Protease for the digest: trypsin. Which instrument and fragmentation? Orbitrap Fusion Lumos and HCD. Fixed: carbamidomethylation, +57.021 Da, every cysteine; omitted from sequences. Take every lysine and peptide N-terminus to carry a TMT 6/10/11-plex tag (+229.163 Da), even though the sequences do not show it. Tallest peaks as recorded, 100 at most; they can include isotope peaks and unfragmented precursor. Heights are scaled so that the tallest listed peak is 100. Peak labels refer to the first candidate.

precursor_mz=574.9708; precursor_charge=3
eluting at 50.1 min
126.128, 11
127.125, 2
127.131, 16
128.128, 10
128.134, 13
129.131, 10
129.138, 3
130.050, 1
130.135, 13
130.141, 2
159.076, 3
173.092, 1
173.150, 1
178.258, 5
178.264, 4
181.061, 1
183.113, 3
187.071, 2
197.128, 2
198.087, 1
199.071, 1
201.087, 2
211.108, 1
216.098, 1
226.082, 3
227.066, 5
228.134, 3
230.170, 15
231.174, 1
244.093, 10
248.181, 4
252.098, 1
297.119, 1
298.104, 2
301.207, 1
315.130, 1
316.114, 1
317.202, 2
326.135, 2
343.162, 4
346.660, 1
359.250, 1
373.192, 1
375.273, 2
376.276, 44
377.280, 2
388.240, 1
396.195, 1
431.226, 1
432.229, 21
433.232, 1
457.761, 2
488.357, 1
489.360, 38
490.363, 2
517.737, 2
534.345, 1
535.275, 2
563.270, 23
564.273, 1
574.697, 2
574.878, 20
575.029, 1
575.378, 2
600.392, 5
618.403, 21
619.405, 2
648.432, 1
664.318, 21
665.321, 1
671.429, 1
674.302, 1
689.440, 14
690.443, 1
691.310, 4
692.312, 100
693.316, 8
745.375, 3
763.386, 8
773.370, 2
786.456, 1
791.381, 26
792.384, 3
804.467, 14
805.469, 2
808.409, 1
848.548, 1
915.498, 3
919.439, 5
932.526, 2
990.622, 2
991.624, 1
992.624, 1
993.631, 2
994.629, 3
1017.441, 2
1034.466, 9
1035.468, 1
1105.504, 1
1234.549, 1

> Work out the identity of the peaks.
376.276 → y1 +K
489.360 → y2 +L
618.403 → y3 +E
689.440 → y4 +A
804.467 → y5 +D
932.526 → y6 +Q
317.202 → b1 +S
432.229 → b2 +D
563.270 → b3 +M
692.312 → b4 +E
791.381 → b5 +V
919.439 → b6 +Q
1034.466 → b7 +D
1105.504 → b8 +A
1234.549 → b9 +E
359.250 → y1-NH3
600.392 → y3-H2O
671.429 → y4-H2O
786.456 → y5-H2O
915.498 → y6-NH3
457.761 → y6-H2O++
674.302 → b4-H2O
773.370 → b5-H2O
1017.441 → b7-NH3
535.275 → a3
664.318 → a4
763.386 → a5
159.076 → internal DA-CO
173.092 → internal AE-CO
187.071 → internal DA
201.087 → internal AE
216.098 → internal QD-CO
228.134 → internal VQ
244.093 → internal QD
298.104 → internal DAE-H2O
315.130 → internal QDA
316.114 → internal DAE
343.162 → internal VQD
230.170 → tag ion
126.128 → reporter
127.125 → reporter
127.131 → reporter
128.128 → reporter
128.134 → reporter
129.131 → reporter
129.138 → reporter
130.135 → reporter
130.141 → reporter
231.174 → tag ion 13C
377.280 → y1 13C
433.232 → b2 13C
490.363 → y2 13C
564.273 → b3 13C
619.405 → y3 13C
665.321 → a4 13C
690.443 → y4 13C
693.316 → b4 13C
792.384 → b5 13C
805.469 → y5 13C
1035.468 → b7 13C

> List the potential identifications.
SDMEVQDAELK
ID confidence: 0.99
Close rivals: none found

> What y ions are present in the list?
y1, y2, y3, y4, y5 and y6.